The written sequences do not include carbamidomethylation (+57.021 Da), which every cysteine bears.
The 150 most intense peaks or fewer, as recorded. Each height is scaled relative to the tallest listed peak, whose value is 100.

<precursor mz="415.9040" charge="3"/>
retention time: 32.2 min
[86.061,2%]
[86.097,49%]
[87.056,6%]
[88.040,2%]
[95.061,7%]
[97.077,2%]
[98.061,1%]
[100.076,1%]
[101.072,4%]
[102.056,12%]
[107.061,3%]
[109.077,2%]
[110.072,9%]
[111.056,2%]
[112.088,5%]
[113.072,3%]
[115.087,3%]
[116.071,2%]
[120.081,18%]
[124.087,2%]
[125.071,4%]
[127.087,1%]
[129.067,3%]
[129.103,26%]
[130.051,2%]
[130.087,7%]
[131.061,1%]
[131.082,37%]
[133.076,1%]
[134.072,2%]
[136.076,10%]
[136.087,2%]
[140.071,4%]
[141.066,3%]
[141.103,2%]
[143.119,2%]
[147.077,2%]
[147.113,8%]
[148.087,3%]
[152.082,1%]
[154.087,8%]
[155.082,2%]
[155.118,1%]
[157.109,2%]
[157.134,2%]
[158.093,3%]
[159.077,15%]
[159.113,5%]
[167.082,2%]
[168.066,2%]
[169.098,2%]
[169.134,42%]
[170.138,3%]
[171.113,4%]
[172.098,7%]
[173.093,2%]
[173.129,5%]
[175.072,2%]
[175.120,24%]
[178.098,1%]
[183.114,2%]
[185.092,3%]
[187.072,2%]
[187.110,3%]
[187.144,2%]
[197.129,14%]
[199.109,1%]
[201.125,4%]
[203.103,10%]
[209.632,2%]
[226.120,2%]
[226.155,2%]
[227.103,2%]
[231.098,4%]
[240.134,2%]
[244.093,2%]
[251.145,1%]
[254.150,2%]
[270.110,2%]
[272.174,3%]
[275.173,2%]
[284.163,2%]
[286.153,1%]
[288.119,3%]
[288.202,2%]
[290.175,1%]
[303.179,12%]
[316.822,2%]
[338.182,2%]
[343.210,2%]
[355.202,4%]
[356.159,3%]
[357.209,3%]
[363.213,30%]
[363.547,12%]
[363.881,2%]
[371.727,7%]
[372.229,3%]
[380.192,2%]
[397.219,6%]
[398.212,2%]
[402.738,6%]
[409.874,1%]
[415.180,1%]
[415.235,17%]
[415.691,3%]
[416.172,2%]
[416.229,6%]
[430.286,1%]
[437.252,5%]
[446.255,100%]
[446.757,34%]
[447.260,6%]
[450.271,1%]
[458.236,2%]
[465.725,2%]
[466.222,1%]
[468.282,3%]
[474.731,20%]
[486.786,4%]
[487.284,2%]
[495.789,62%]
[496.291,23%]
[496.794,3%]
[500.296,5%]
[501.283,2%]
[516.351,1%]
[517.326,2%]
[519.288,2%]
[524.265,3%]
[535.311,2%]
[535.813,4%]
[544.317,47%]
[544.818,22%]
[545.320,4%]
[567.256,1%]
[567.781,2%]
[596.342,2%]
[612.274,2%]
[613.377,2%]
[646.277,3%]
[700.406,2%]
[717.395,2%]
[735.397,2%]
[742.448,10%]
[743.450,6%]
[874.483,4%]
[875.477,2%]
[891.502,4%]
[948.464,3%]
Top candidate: SAPVSSSLSVRR - 0.90
Chemical formula: C51H92N18O18; Theoretical neutral mass: 1244.6837 Da; Intensity explained: 61%; Precursor neutral mass: 1244.690 Da; Cleavage: one end was not made by the enzyme; Residues whose order the peaks leave open: S1-A2, S6-L8, V10-R11
Fragment assignments:
imm. L/I	86.10
imm. R-NH3	112.09
a2	131.08
b2-H2O	141.07
int(AP-CO)	141.10
int(SS-CO)	147.08
y1-H2O	157.11
y1-NH3	158.09
b2	159.08
int(VS-CO)	159.11
int(AP)	169.10
int(PV-CO)	169.13
int(PV-CO) 13C	170.14
int(SL-CO)	173.13
int(SS)	175.07
y1	175.12
int(SL-H2O)	183.11
int(VS)	187.11
int(PV)	197.13
int(SL)	201.13
int(PVS)	284.16
int(SVR)	343.21
b4	355.20
y10^3	363.21
y10^3 13C	363.55
y10^3 13C2	363.88
y7^2	402.74
y3	430.29
y8-H2O^2	437.25
y8^2	446.26
y8^2 13C	446.76
y8^2 13C2	447.26
y9-H2O^2	486.79
y9-H2O^2 13C	487.28
y9^2	495.79
y9^2 13C	496.29
y9^2 13C2	496.79
y4-NH3	500.30
y4	517.33
y10-H2O^2	535.31
y10^2	544.32
y10^2 13C	544.82
y10^2 13C2	545.32
y5-NH3	613.38
y6-NH3	700.41
y8-NH3	874.48
y8	891.50

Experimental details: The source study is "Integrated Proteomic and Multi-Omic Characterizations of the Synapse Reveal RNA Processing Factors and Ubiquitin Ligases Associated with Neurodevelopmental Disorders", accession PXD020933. The study covers Homo sapiens and Mus musculus. Sample details: material: cortex; genotype: wild type; treatment: immunoprecipitation with anti-CUL3; time: adult; extract: immunoprecipitate. The proteins had been digested by trypsin. Spectra were acquired by HCD fragmentation; the instrument was Q Exactive.